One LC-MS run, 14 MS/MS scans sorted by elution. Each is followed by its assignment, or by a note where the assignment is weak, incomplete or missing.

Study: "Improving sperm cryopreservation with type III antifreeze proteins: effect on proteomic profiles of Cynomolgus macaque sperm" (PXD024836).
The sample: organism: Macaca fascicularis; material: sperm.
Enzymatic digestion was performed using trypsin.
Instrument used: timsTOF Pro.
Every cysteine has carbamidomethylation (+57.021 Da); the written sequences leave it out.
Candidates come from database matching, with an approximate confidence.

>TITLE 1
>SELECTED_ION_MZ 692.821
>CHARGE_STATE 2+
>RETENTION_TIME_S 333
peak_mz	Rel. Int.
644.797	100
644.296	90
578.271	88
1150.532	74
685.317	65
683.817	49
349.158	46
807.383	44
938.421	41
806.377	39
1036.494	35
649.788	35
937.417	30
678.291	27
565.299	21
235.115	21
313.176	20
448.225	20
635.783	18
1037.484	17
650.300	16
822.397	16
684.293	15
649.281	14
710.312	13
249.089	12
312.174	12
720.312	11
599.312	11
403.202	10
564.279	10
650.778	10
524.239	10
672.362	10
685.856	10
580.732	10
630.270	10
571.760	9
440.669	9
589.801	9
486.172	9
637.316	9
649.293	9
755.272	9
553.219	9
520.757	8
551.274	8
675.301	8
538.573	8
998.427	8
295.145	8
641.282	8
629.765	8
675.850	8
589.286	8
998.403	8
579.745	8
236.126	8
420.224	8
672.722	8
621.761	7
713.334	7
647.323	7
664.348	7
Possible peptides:
1) PHNVMIDHEHR | 0.99
Mods: none; Intensity explained: 52%; Backbone bonds with an ion: 7 of 10; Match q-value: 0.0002; Observed mass: 1383.627 Da
Assigned peaks:
mz,ion
235.12,b2
295.15,y2-17
312.17,y2
349.16,b3
448.23,b4
578.27,y4
635.78,y10-17^2+
644.30,y10^2+
644.80,y10^2+ isotope
683.82,parent-18^2+
806.38,y6
807.38,b7
937.42,y7
1036.49,y8
1150.53,y9

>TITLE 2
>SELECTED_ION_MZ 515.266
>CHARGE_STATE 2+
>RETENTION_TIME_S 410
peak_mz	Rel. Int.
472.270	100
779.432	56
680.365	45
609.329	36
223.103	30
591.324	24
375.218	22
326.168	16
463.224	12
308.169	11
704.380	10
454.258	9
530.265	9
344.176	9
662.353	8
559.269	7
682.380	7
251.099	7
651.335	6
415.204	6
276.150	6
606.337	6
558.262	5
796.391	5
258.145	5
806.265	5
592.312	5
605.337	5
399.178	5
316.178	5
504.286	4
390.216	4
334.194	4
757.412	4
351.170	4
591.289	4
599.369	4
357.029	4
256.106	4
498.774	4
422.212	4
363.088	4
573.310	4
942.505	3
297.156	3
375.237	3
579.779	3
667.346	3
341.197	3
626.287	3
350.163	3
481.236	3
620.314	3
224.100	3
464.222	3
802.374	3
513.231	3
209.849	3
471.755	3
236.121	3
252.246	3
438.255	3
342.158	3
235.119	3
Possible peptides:
1) SYVAHPVEK | 0.99
Mods: none; Intensity explained: 70%; Backbone bonds with an ion: 7 of 8; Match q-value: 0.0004; Observed mass: 1028.517 Da; Termini: one end was not made by the enzyme
Assigned peaks:
mz,ion
223.10,a2
251.10,b2
258.15,y2-18
276.15,y2
308.17,internal-VAH
326.17,internal-PVE
350.16,b3
375.22,y3
390.22,y7^2+
454.26,y4-18
463.22,internal-HPVE
471.76,y8^2+
472.27,y4
530.27,a5
558.26,b5
591.32,y5-18
592.31,y5-17
609.33,y5
662.35,y6-18
680.37,y6
779.43,y7
942.51,y8

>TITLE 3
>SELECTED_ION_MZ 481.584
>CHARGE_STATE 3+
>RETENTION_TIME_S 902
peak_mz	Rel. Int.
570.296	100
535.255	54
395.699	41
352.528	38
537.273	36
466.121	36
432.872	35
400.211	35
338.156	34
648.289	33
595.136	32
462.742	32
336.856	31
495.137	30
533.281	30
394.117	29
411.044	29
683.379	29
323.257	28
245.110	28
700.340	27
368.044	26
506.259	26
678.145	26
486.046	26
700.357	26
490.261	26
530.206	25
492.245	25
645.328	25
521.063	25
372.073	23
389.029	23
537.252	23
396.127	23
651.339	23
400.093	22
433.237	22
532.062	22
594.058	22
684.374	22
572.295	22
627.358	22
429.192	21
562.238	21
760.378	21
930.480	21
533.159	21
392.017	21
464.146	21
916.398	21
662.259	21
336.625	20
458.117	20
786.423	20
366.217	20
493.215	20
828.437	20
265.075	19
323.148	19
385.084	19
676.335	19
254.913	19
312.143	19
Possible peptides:
1) HAFYQLIHQGTK | 0.25
Observed mass: 1441.730 Da
Assigned peaks:
mz,ion
338.16,b3-18
433.24,y4
570.30,y5
683.38,y6
760.38,b6

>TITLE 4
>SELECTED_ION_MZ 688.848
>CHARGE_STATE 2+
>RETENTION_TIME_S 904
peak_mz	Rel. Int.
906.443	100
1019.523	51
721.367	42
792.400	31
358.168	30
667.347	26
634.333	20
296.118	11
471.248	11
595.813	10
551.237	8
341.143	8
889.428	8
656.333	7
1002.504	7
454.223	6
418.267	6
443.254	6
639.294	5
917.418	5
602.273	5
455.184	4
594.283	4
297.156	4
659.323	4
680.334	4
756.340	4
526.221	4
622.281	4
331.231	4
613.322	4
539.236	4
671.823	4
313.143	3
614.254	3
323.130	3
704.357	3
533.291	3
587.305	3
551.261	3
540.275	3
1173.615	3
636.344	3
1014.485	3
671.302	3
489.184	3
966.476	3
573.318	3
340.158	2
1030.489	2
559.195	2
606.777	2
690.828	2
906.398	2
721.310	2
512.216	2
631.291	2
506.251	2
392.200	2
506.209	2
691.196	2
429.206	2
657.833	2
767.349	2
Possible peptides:
1) GEK(carb)INASTDSLAK | 0.90
Mods: carbamylation on K3; Intensity explained: 69%; Backbone bonds with an ion: 9 of 12; Observed mass: 1375.681 Da
Assigned peaks:
mz,ion
331.23,y3
340.16,b3-18
341.14,b3-17
358.17,b3
418.27,y4
443.25,a4
454.22,b4-17
471.25,b4
533.29,y5
587.31,y11-17^2+
595.81,y11^2+
634.33,y6
639.29,b6-17
656.33,b6
680.33,parent-17^2+
721.37,y7
792.40,y8
889.43,y9-17
906.44,y9
1002.50,y10-17
1019.52,y10
1173.62,y11-17

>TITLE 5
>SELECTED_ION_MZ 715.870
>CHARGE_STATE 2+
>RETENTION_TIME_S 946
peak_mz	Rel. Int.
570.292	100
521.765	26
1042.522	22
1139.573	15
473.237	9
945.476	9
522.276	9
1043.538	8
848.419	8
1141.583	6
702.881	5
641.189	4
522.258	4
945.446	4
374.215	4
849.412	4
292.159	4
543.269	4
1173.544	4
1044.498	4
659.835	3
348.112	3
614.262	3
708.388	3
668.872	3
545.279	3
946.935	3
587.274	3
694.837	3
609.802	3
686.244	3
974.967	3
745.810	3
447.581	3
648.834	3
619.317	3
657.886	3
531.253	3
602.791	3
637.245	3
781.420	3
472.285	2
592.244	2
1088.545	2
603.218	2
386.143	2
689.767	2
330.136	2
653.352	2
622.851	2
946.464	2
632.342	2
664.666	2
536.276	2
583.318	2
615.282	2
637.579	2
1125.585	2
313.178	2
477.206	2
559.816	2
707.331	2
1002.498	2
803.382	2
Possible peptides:
1) YKPPPTMEIQAR | 0.85
Mods: none; Intensity explained: 54%; Backbone bonds with an ion: 5 of 11; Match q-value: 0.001; Observed mass: 1429.725 Da; Termini: one end was not made by the enzyme
Assigned peaks:
mz,ion
292.16,b2
374.22,y3
473.24,y8^2+
521.77,y9^2+
570.29,y10^2+
583.32,b5
848.42,y7
945.48,y8
1042.52,y9
1139.57,y10

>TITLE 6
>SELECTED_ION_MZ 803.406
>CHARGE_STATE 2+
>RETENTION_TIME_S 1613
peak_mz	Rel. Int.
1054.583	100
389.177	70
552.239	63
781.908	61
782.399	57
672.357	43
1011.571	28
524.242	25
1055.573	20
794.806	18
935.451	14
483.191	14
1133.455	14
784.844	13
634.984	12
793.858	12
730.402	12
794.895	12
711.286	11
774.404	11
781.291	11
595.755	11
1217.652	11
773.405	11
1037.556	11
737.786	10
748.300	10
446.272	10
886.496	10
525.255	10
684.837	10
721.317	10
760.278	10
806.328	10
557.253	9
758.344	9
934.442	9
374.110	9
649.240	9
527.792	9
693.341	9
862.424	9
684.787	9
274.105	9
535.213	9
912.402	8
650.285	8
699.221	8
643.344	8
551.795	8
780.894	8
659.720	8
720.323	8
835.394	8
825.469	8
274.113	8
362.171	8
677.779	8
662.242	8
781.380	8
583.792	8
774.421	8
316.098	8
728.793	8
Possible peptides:
1) PYQYPALTPEQK(carb)K | 0.70
2) PYQYPALTPEQKK(carb) | 0.20
Same sequence; the site is what is uncertain.
Observed mass: 1604.797 Da
Assigned peaks for the leading candidate:
mz,ion
389.18,b3
446.27,y3
524.24,a4
527.79,y9^2+
535.21,b4-17
552.24,b4
672.36,y5
720.32,b6
773.41,y6
794.90,parent-17^2+
886.50,y7
934.44,b8
1037.56,y9-17
1054.58,y9
1217.65,y10

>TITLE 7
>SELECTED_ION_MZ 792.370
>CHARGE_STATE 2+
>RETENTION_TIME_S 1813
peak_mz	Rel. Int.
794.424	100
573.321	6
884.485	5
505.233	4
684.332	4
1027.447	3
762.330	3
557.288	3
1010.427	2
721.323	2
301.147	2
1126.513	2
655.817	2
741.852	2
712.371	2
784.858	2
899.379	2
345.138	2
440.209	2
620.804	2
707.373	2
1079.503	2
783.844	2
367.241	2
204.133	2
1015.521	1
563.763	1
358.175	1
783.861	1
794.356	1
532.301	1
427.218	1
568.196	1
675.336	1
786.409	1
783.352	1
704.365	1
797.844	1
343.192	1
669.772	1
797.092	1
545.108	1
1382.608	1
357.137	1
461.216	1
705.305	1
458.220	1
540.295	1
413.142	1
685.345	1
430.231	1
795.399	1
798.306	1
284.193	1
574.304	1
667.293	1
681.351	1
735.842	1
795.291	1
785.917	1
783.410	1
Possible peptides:
1) TDGALVQHQEWDGK | 0.99
Mods: none; Intensity explained: 21%; Backbone bonds with an ion: 10 of 13; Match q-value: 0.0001; Observed mass: 1582.725 Da; Termini: one end was not made by the enzyme
Assigned peaks:
mz,ion
204.13,y2
301.15,y3-18
345.14,b4
440.21,b5-18
458.22,b5
505.23,y4
557.29,b6
563.76,y9^2+
655.82,y11^2+
675.34,y12-18^2+
684.33,y12^2+
685.35,b7
741.85,y13^2+
762.33,y6
783.35,parent-18^2+
783.86,parent-17^2+
899.38,y7
1010.43,y8-17
1027.45,y8
1079.50,b10
1126.51,y9

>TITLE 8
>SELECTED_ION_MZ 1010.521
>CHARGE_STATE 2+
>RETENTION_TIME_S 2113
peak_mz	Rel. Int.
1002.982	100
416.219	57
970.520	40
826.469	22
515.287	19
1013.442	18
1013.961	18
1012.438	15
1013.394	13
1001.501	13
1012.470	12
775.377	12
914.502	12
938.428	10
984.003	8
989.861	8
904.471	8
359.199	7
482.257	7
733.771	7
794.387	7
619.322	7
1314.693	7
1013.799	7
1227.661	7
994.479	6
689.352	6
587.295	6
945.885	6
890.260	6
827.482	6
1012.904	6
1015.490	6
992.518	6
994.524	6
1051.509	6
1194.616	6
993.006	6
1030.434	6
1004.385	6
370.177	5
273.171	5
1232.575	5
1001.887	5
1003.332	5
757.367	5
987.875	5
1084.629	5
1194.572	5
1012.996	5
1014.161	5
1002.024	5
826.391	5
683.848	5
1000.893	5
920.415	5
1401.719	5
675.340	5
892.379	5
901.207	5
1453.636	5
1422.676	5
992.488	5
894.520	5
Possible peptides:
1) ITTTTTSSSGLGSPTIVGSPR | 0.90
Mods: none; Intensity explained: 29%; Backbone bonds with an ion: 8 of 20; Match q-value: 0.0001; Observed mass: 2019.027 Da; Termini: one end was not made by the enzyme
Assigned peaks:
mz,ion
359.20,y3
416.22,y4
515.29,y5
619.32,b6
775.38,b8-18
826.47,y8
970.52,y10
1194.57,b13
1227.66,y13
1314.69,y14
1401.72,y15

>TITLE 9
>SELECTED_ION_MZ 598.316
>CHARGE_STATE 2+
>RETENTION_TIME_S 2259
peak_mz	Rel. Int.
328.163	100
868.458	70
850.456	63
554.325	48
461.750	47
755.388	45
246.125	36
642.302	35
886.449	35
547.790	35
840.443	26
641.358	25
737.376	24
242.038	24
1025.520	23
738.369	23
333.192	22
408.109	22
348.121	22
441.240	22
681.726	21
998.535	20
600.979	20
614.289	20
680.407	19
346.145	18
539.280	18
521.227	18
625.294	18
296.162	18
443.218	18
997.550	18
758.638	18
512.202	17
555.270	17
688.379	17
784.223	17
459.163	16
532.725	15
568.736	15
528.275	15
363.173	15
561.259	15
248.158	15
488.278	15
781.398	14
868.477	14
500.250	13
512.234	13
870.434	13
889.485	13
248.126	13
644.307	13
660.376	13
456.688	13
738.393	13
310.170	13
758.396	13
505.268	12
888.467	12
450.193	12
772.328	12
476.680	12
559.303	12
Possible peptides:
1) T(-h2o)PFLLSGTSYK | 0.60
Observed mass: 1194.617 Da
Assigned peaks:
mz,ion
310.17,y2
328.16,b3
441.24,b4
547.79,y10-18^2+
554.33,b5
555.27,y5
625.29,y6-17
641.36,b6
642.30,y6
737.38,y7-18
738.37,y7-17
755.39,y7
850.46,y8-18
868.46,b9-18
868.48,y8
886.45,b9
997.55,y9-18
998.54,y9-17

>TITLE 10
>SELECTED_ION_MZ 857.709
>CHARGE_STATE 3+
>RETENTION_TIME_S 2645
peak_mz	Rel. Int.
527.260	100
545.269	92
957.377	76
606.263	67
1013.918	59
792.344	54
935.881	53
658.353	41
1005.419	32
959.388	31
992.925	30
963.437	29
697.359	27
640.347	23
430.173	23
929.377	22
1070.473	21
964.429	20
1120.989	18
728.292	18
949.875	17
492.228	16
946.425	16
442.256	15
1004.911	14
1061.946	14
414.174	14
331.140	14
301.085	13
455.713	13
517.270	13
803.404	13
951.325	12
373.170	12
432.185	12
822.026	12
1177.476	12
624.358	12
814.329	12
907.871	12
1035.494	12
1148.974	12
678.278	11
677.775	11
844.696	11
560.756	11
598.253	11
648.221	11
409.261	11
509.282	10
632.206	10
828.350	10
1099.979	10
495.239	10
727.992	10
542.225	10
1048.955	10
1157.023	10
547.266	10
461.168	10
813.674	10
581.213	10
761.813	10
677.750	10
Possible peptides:
1) GCITIIGGGDTATCCAK(carb)WNTEDK | 0.40
Observed mass: 2570.105 Da
Assigned peaks:
mz,ion
331.14,b3
373.17,y3-18
414.17,b4-18
432.19,b4
492.23,y4
527.26,b5-18
545.27,b5
606.26,y5
640.35,b6-18
658.35,b6
677.78,y10^2+
678.28,y10^2+ isotope
697.36,b7-18
728.29,y11^2+
792.34,y6
814.33,y13^2+
946.43,y7-17
957.38,y17^2+
963.44,y7
1004.91,y18-18^2+
1005.42,y18-17^2+
1013.92,y18^2+
1061.95,y19-17^2+
1070.47,y19^2+
1120.99,y20^2+
1177.48,y9-17

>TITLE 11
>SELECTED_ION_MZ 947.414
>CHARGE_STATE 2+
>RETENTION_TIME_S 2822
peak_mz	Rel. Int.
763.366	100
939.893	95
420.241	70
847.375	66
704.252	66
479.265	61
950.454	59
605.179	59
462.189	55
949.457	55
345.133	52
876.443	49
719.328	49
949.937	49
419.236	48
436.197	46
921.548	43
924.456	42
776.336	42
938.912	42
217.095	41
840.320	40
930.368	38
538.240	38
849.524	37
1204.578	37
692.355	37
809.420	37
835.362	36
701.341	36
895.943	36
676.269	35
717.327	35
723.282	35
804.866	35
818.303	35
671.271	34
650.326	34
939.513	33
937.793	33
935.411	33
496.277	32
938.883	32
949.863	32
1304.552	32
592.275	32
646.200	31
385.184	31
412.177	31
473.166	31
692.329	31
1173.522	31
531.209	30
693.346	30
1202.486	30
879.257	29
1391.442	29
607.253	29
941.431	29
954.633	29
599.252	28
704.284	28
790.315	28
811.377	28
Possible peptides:
1) AENFCVCHLATGDMLR | 0.85
Mods: only the fixed ones; Intensity explained: 18%; Backbone bonds with an ion: 7 of 15; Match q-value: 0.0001; Observed mass: 1892.813 Da; Termini: one end was not made by the enzyme
Assigned peaks:
mz,ion
419.24,y3
462.19,b4
692.33,y6
704.25,b6-17
763.37,y7
847.38,y14^2+
876.44,y8
1173.52,y10
1202.49,b10

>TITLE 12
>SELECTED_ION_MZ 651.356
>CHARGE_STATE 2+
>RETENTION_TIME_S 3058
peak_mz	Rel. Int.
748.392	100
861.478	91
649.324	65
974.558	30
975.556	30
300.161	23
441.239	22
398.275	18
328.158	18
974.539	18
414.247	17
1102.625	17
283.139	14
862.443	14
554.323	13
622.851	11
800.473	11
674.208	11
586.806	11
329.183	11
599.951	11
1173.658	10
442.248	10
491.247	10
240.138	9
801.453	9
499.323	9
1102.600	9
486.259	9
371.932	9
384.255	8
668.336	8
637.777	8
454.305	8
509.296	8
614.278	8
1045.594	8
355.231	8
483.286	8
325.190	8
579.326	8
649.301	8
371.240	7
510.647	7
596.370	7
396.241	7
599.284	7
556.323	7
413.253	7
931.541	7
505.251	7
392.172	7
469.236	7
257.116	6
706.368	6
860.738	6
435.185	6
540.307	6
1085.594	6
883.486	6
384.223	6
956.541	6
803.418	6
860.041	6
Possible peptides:
1) GAAGALLVYDIT(-h2o)R | 0.80
2) GAAGALLVYD(-h2o)ITR | 0.10
Same sequence; the site is what is uncertain.
Observed mass: 1300.697 Da
Assigned peaks for the leading candidate:
mz,ion
328.16,b5
355.23,internal-GALL
371.24,y3
441.24,b6
469.24,y4-17
486.26,y4
491.25,internal-LVYD
554.32,b7
622.85,y12^2+
649.32,y5
748.39,y6
861.48,y7
956.54,y8-18
974.56,y8
975.56,y8 isotope
1045.59,y9
1085.59,y10-17
1102.63,y10
1173.66,y11

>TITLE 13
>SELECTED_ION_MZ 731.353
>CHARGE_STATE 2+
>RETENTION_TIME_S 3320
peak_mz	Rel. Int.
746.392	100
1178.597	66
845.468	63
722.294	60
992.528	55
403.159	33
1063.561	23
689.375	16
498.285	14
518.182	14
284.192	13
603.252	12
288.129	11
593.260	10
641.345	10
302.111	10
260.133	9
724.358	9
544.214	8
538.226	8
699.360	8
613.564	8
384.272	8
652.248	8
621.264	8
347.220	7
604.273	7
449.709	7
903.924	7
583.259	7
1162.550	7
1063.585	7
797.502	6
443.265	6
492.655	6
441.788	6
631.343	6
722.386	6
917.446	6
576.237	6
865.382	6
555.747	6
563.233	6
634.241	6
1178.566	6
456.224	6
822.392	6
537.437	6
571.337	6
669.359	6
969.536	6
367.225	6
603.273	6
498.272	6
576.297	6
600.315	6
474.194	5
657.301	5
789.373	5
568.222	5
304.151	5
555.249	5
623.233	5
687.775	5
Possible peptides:
1) AVLVDLEPGTM(ox)DSV | 0.60
Observed mass: 1460.691 Da
Assigned peaks:
mz,ion
284.19,b3
498.29,b5
568.22,y5
699.36,parent-64^2+
722.29,y7

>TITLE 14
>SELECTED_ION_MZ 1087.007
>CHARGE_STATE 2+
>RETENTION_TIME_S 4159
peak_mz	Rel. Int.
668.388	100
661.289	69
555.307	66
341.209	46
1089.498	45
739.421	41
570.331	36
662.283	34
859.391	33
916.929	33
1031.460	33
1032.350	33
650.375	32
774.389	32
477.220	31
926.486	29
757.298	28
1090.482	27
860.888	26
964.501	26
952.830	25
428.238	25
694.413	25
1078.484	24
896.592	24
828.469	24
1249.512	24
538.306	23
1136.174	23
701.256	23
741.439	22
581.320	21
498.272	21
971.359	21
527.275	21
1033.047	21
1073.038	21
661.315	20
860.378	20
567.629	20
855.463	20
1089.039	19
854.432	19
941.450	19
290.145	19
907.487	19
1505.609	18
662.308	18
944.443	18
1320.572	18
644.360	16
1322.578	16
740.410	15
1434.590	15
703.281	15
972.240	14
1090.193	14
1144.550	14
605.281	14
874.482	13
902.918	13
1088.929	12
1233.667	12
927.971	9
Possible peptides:
1) DLGGIVLAN(deam)ACGPCIGQWDR | 0.65
2) DLGGIVLANACGPCIGQ(deam)WDR | 0.10
Same sequence; the site is what is uncertain.
Observed mass: 2171.999 Da
Assigned peaks for the leading candidate:
mz,ion
290.15,y2
555.31,b6
650.38,b7-18
661.32,y5
668.39,b7
739.42,b8
774.39,y6
859.39,y15^2+
907.49,b10-18
944.44,y17^2+
1031.46,y8
1078.48,parent-17^2+
1434.59,y12
1505.61,y13